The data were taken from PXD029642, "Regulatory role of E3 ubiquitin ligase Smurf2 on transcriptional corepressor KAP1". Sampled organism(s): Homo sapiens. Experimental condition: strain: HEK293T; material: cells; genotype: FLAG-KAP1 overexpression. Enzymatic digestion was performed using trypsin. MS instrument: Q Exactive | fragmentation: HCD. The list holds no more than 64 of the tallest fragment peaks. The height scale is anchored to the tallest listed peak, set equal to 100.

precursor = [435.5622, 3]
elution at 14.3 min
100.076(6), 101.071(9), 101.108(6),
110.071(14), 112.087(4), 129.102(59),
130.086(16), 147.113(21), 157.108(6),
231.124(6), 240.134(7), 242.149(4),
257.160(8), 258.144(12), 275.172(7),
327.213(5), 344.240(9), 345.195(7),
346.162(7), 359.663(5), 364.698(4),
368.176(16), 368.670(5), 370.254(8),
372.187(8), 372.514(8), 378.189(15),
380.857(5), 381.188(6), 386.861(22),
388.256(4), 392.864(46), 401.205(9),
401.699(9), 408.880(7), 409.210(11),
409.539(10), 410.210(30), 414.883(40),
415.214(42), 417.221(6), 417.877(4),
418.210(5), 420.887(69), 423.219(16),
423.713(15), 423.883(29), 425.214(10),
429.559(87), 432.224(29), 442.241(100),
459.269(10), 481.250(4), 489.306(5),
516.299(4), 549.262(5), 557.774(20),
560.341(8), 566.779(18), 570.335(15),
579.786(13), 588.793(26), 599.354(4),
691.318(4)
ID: not identified
Measured neutral mass: 1303.665 Da